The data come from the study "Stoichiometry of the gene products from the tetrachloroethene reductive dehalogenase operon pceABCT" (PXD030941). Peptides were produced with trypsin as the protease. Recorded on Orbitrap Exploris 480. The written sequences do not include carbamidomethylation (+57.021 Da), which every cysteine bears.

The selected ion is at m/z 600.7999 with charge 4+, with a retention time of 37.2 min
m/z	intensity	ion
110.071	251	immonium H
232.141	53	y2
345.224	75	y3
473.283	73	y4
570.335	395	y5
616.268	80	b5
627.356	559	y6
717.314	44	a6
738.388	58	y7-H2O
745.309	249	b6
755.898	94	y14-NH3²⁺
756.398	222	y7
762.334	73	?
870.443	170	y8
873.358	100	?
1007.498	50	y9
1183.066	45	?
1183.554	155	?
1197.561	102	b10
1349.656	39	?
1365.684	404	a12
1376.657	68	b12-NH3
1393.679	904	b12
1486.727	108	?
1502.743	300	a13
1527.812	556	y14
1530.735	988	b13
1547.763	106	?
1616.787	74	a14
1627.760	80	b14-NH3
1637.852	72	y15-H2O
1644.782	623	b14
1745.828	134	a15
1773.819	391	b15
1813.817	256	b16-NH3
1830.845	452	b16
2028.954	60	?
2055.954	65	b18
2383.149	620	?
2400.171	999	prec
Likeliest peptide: TNRDEEQPARPVHNEGPQIGR
Match probability: 99%
Modifications: none
Monoisotopic mass: 2399.1690 Da
Share of listed intensity explained: 87%
Bond coverage: 12 of 20
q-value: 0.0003